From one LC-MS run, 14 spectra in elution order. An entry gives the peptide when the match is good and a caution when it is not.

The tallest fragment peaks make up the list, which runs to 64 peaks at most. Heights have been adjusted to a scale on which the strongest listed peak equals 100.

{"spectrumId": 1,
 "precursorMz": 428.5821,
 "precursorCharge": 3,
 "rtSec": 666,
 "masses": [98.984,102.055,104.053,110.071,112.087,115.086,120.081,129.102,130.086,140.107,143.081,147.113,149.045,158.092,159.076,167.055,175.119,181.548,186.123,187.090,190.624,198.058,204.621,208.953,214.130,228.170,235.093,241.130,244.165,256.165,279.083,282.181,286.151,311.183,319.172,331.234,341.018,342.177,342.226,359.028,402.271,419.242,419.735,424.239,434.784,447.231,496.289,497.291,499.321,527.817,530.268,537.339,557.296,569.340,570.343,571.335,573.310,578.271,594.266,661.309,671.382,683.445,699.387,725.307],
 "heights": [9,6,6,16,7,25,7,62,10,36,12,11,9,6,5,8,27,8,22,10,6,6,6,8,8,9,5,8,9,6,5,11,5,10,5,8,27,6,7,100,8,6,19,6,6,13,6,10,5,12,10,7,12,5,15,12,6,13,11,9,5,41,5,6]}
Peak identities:
147.113 y1 +K
331.234 y2 +K(+56.03)
402.271 y3 +A
683.445 y5 +PK(+56.03)
342.226 y5^2
434.784 y7^2 +GK
527.817 y9^2 +GE
571.335 y10^2 +S
143.081 b2 +AA
129.102 y1-H2O
130.086 y1-NH3
115.086 a2
102.055 immonium E
Sequence: AASGEGKPK(+56.03)AK(+56.03)K
Certainty: high, 90%
Runners-up: none in contention
PTMs: propionylation on K9 and propionylation on K11 | Bonds covered: 7 of 11 | Observed mass: 1282.724 Da

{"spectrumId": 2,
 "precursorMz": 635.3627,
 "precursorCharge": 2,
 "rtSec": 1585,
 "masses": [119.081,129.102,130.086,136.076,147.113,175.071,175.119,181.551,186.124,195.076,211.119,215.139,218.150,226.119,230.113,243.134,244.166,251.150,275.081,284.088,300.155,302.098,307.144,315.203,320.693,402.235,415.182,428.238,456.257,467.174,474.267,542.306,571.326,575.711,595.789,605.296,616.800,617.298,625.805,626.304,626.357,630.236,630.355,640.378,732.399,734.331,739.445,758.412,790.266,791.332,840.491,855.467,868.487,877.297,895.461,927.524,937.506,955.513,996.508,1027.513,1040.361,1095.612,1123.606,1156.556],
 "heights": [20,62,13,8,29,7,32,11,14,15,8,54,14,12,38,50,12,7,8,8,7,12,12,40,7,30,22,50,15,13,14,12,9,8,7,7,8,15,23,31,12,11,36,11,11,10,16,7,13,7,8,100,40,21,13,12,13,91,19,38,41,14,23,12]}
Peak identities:
147.113 y1 +K
218.150 y2 +A
315.203 y3 +P
402.235 y4 +S
456.257 b4
640.378 b5 +K(+56.03)
320.693 b5^2
739.445 b6 +V
868.487 b7 +E
955.513 b8 +S
1123.606 b10 +PA
129.102 y1-H2O
130.086 y1-NH3
211.119 b2-NH3
937.506 b8-H2O
840.491 a7
927.524 a8
1095.612 a10
626.357 parent-H2O^2
Sequence: ARVEK(+56.03)VESPAK
Certainty: high, 90%
Runners-up: none in contention
PTMs: propionylation on K5 | Bonds covered: 7 of 10 | Observed mass: 1268.711 Da

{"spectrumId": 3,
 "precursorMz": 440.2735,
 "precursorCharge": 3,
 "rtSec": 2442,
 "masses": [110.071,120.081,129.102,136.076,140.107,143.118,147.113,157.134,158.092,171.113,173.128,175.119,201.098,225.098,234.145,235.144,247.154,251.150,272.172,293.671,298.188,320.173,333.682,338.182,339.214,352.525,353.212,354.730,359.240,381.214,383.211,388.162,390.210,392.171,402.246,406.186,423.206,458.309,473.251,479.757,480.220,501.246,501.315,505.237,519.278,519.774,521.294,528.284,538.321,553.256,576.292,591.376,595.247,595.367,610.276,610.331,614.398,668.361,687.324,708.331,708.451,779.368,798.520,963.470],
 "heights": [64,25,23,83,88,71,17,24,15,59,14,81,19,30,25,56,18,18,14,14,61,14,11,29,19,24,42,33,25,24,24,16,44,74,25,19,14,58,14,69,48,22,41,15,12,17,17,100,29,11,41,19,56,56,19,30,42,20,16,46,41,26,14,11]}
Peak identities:
175.119 y1 +R
402.246 y3 +NI
501.315 y4 +V
614.398 y5 +L
798.520 y6 +K(+56.03)
591.376 y9^2 +RQV
521.294 b4
353.212 b5^2 +K(+56.03)
158.092 y1-NH3
110.071 immonium H
Sequence: HRQVK(+56.03)LVNIR
Certainty: high, 90%
Runners-up: none in contention
PTMs: propionylation on K5 | Bonds covered: 6 of 9 | Observed mass: 1317.799 Da

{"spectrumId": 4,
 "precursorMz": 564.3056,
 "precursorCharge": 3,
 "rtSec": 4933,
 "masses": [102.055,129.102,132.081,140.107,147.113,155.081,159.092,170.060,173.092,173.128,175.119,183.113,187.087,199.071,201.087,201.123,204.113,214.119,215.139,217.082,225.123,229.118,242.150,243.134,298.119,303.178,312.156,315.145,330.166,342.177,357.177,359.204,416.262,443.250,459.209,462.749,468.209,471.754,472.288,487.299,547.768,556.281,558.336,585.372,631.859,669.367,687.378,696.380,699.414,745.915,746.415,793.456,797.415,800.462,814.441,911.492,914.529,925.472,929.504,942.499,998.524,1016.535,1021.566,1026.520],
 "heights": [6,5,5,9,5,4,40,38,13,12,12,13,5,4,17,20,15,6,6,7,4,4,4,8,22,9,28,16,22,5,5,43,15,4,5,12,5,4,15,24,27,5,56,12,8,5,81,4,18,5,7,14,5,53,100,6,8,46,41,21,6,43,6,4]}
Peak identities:
147.113 y1 +K
793.456 y7
1021.566 y9 +DL
631.859 y11^2 +GK(+56.03)
696.380 y12^2 +E
745.915 y13^2 +V
201.087 b2 +AE
129.102 y1-H2O
687.378 y12-H2O^2
468.209 b5-H2O
173.092 a2
102.055 immonium E
746.415 y13^2 M+1
Sequence: AEVEGK(+56.03)DLPEHAVLK
Certainty: low, 40%
Runners-up: none in contention
Observed mass: 1689.895 Da

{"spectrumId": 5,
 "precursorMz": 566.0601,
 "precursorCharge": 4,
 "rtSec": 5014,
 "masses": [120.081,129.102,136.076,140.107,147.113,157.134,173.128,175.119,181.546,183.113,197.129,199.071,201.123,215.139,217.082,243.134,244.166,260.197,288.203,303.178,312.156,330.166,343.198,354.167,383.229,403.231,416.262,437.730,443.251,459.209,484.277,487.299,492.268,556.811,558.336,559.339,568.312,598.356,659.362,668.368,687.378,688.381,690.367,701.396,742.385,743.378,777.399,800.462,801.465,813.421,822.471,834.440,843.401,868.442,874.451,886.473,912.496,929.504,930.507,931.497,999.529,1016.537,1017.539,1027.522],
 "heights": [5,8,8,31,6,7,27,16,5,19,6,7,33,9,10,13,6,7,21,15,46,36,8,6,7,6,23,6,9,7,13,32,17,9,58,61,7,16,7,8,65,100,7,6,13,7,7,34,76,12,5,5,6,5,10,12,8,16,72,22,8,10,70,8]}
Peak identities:
147.113 y1 +K
742.385 y7
813.421 y8 +A
343.198 b3 +K(+56.03)SA
668.368 b12^2
129.102 y1-H2O
659.362 b12-H2O^2
157.134 a1
244.166 a2
Sequence: K(+56.03)SAVADKHELLSLASSNHLGK
Certainty: very low, 35%
Runners-up: none in contention
Observed mass: 2260.211 Da

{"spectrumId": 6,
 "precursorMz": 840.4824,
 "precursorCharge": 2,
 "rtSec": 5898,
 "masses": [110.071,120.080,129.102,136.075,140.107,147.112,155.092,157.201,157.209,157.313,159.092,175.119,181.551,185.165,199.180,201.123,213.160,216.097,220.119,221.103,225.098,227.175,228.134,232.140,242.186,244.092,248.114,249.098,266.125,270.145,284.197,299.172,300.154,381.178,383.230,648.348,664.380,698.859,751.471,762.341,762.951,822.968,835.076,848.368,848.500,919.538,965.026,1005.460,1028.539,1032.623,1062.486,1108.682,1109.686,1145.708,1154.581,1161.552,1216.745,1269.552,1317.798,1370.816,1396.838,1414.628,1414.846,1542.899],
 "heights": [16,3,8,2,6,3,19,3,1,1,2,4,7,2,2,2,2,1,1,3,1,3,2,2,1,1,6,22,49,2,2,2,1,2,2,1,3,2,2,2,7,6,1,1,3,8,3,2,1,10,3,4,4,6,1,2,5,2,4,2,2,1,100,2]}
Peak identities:
175.119 y1 +R
232.140 y2 +G
664.380 y5 +TFK(+56.03)
848.500 y6 +K(+56.03)
919.538 y7 +A
1032.623 y8 +I
1145.708 y9 +I
1216.745 y10 +A
1317.798 y11 +T
1414.846 y12 +P
1542.899 y13 +Q
266.125 b2 +HQ
648.348 b6
1396.838 y12-H2O
762.951 y13-H2O^2
248.114 b2-H2O
249.098 b2-NH3
199.180 int II-CO
227.175 int II
270.145 int PTA
383.230 int PTAI
110.071 immonium H
120.080 immonium F
Sequence: HQPTAIIAK(+56.03)TFK(+56.03)GR
Certainty: high, 90%
Runners-up: none in contention
PTMs: propionylation on K9 and propionylation on K12 | Bonds covered: 11 of 13 | Observed mass: 1678.950 Da

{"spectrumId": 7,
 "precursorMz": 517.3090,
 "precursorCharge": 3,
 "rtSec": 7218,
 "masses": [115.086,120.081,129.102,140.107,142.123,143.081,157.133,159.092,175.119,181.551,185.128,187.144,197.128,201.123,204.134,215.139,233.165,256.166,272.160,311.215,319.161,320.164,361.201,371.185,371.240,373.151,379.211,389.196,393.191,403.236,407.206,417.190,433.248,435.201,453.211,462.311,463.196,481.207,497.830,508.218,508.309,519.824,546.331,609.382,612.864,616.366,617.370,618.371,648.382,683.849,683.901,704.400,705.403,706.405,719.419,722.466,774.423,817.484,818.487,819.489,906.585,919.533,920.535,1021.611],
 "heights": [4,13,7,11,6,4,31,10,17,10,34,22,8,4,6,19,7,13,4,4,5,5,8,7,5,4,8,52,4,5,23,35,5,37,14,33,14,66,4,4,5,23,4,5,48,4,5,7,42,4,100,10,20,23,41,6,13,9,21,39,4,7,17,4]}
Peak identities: none made
Sequence: not identified
Observed mass: 1548.905 Da

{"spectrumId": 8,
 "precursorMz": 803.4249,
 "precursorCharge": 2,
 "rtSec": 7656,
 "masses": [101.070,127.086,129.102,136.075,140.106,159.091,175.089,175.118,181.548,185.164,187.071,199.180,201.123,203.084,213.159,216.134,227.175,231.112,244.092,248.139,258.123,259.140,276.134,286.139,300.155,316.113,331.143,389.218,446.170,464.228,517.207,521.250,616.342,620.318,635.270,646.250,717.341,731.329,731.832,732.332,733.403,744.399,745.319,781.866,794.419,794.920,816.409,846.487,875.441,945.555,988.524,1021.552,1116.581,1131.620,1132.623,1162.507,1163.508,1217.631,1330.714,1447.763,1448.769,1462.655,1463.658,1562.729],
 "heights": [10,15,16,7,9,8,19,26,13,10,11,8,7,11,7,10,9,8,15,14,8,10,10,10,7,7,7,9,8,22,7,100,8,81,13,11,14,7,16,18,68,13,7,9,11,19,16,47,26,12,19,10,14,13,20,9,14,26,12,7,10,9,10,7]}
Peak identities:
175.118 y1 +R
616.342 y4 +K(+56.03)EQ
744.399 y5 +Q
875.441 y6 +M
988.524 y7 +L
1116.581 y8 +Q
1217.631 y9 +T
1330.714 y10 +L
276.134 b2 +QF
389.218 b3 +L
258.123 b2-H2O
101.070 a1
248.139 a2
794.419 parent-H2O^2
794.920 parent-H2O^2 M+1
Sequence: QFLTQLMQK(+56.03)EQR
Certainty: high, 90%
Runners-up: none in contention
PTMs: propionylation on K9 | Bonds covered: 8 of 11 | Observed mass: 1604.835 Da

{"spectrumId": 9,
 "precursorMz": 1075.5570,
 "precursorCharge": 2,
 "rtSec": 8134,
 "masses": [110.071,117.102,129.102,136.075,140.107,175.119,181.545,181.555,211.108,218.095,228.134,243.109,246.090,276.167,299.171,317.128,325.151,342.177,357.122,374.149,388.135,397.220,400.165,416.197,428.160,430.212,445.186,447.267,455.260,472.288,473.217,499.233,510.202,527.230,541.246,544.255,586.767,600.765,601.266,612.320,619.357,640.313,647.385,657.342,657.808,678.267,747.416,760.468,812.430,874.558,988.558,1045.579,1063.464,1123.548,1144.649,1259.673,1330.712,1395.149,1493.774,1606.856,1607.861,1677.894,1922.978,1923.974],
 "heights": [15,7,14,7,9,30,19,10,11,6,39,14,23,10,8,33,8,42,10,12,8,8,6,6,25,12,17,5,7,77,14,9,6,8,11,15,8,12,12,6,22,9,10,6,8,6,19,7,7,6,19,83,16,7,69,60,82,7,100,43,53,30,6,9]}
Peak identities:
175.119 y1 +R
276.167 y2 +T
472.288 y4 +PV
619.357 y5 +F
747.416 y6 +Q
988.558 y8 +GK(+56.03)
1045.579 y9 +G
1144.649 y10 +V
1259.673 y11 +D
1330.712 y12 +A
1493.774 y13 +Y
1606.856 y14 +L
1677.894 y15 +A
1922.978 y17 +NM
228.134 b2 +VQ
342.177 b3 +N
473.217 b4 +M
544.255 b5 +A
657.342 b6 +L
455.260 y4-NH3
211.108 b2-NH3
325.151 b3-NH3
527.230 b5-NH3
640.313 b6-NH3
218.095 int NM-CO
243.109 int QN
246.090 int NM
299.171 int GGK(+56.03)
317.128 int NMA
374.149 int QNM
430.212 int NMAL
445.186 int QNMA
136.075 immonium Y
1607.861 y14 M+1
1923.974 y17 M+1
Sequence: VQNMALYADVGGK(+56.03)QFPVTR
Certainty: high, 90%
Runners-up: none in contention
PTMs: propionylation on K13 | Bonds covered: 15 of 18 | Observed mass: 2149.099 Da

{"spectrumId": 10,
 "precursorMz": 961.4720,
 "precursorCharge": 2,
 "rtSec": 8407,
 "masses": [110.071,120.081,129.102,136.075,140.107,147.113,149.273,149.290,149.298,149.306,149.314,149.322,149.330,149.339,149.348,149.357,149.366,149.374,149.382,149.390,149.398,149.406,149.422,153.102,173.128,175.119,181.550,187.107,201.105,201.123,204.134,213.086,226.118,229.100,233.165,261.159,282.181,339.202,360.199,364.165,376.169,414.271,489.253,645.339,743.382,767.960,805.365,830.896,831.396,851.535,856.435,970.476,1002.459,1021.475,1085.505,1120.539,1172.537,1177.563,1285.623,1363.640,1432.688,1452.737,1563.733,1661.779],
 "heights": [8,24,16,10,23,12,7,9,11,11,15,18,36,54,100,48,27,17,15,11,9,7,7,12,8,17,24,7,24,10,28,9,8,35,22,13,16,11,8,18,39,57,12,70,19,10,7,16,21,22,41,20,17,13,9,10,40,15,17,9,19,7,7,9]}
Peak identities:
147.113 y1 +K
204.134 y2 +G
364.165 y3 +C(+57.02)
645.339 y5 +PK(+56.03)
856.435 y7 +PN
970.476 y8 +N
1085.505 y9 +D
1172.537 y10 +S
1285.623 y11 +L
1432.688 y12 +F
1563.733 y13 +M
830.896 y14^2 +P
261.159 b2 +FL
489.253 b4 +PM
129.102 y1-H2O
187.107 y2-NH3
233.165 a2
376.169 int PMF
120.081 immonium F
831.396 y14^2 M+1
Sequence: FLPMFLSDNPNPK(+56.03)C(+57.02)GK isolated at M+1
Certainty: high, 90%
Runners-up: none in contention
PTMs: propionylation on K13 and carbamidomethylation on C14 | Bonds covered: 12 of 15 | Observed mass: 1920.929 Da (M+1 peak)

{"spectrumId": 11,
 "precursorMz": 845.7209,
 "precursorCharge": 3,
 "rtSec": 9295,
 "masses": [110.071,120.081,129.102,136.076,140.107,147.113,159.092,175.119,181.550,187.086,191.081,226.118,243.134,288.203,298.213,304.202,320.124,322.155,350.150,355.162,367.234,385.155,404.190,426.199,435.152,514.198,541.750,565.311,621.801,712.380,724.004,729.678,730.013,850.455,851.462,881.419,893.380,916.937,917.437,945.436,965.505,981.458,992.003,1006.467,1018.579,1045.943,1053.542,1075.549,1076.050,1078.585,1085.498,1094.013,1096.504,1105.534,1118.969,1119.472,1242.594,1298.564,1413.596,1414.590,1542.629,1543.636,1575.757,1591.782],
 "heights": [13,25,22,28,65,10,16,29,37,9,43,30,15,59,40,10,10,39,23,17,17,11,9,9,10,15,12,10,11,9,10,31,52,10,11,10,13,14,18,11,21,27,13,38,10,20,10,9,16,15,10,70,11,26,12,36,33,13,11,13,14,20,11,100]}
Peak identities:
175.119 y1 +R
288.203 y2 +L
565.311 y4 +NY
712.380 y5 +F
1096.504 y8 +SC(+57.02)H
1298.564 y10 +SD
1413.596 y11 +D
1542.629 y12 +E
1118.969 y18^2
298.213 b2 +IK(+56.03)
110.071 immonium H
120.081 immonium F
136.076 immonium Y
1119.472 y18^2 M+1
1414.590 y11 M+1
1543.636 y12 M+1
Sequence: IK(+56.03)FGDFDIEDSDSC(+57.02)HFNYLR isolated at M+1
Certainty: low, 40%
Runners-up: none in contention
Observed mass: 2534.141 Da (M+1 peak)

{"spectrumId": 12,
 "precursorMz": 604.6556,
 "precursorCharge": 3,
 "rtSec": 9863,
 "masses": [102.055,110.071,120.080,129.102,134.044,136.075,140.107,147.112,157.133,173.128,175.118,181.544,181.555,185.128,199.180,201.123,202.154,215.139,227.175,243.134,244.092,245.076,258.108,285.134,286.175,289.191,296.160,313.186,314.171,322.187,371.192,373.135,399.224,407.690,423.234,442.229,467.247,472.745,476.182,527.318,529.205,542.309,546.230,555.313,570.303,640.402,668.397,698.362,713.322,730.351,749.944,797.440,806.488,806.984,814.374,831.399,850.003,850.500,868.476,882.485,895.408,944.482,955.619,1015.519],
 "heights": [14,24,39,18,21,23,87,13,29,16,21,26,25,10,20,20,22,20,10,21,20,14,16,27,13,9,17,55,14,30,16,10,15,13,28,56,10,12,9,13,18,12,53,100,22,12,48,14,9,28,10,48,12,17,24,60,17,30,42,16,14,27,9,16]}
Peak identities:
134.044 y1 +D
546.230 y4 +HFQ
730.351 y5 +K(+56.03)
831.399 y6 +T
944.482 y7 +L
472.745 y7^2
1015.519 y8 +A
313.186 b2 +K(+56.03)Q
442.229 b3 +E
555.313 b4 +L
668.397 b5 +L
797.440 b6 +E
399.224 b6^2
868.476 b7 +A
244.092 y2-H2O
245.076 y2-NH3
529.205 y4-NH3
713.322 y5-NH3
814.374 y6-NH3
407.690 y6-NH3^2
296.160 b2-NH3
157.133 a1
527.318 a4
640.402 a5
185.128 int AL
199.180 int LL-CO
215.139 int LT
227.175 int LL
243.134 int EL
258.108 int QE
285.134 int HF
286.175 int TK(+56.03)
314.171 int LEA
322.187 int K(+56.03)H
371.192 int QEL
423.234 int TK(+56.03)H
570.303 int TK(+56.03)HF
102.055 immonium E
110.071 immonium H
120.080 immonium F
Sequence: K(+56.03)QELLEALTK(+56.03)HFQD
Certainty: low, 50%
Runners-up: (+56.03)-KQELLEALTK(+56.03)HFQD (low, 40%)
Too few site-determining ions to place the modification firmly.
Observed mass: 1810.945 Da

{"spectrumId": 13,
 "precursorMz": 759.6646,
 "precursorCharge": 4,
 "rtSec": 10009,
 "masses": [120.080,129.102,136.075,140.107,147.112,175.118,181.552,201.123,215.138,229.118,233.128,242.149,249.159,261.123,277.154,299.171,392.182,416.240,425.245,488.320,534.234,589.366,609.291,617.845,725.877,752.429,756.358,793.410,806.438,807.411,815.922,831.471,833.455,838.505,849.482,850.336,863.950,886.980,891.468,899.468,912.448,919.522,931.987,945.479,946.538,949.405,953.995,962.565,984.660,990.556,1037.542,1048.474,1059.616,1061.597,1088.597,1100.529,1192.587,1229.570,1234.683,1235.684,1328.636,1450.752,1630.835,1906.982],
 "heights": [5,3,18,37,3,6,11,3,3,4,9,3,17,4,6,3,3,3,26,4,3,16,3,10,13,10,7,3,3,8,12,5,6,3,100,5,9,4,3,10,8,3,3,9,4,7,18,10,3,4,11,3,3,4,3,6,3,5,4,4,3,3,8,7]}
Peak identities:
175.118 y1 +R
488.320 y4 +TVL
589.366 y5 +T
752.429 y6 +Y
849.482 y7 +P
425.245 y7^2
962.565 y8 +I
277.154 b2 +IY
806.438 b13^2
863.950 b14^2 +D
945.479 b15^2 +Y
1037.542 b16^2 +K(+56.03)
831.471 y7-H2O
416.240 y7-H2O^2
249.159 a2
201.123 int TV
233.128 int YP-CO
242.149 int GK(+56.03)
261.123 int YP
120.080 immonium F
136.075 immonium Y
Sequence: IYPTFLHLHGK(+56.03)TFDYK(+56.03)IPYTTVLR
Certainty: very low, 35%
Runners-up: none in contention
Observed mass: 3034.629 Da

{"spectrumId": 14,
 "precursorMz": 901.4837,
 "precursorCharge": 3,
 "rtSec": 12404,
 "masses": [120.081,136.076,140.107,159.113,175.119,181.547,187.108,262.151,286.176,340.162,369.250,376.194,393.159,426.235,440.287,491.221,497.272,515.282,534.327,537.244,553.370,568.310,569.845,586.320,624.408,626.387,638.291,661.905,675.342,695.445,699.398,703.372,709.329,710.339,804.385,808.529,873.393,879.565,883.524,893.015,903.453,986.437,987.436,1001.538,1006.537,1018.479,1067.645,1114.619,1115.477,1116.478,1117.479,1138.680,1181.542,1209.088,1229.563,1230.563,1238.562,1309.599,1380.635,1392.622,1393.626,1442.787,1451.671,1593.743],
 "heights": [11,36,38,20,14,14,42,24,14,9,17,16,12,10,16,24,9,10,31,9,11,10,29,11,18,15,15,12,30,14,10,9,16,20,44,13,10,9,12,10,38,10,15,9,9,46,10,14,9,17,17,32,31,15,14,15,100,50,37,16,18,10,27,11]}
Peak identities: none made
Sequence: no confident match
Observed mass: 2701.429 Da

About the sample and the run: Species listed for the study: Escherichia coli and Homo sapiens. The study tests whether pre-fixing cells with 4% formaldehyde, optionally followed by Triton X-100 permeabilization, preserves cell structure and improves in situ protein labeling and crosslinking for crosslinking mass spectrometry. These runs are monovalent NHS-ester labeling experiments in A549 lung carcinoma cells, comparing live cells with formaldehyde-fixed and fixed plus permeabilized cells, to measure the percent of the proteome labeled. The sample: strain: A549; material: cells; treatment: 4% formaldehyde fixation; dose: 1 mM labeling reagent; time: 30 min labeling; medium: Ham's F-12K with 10% FBS. The enzyme used for digestion was trypsin. Run on Orbitrap Eclipse, fragmented with HCD.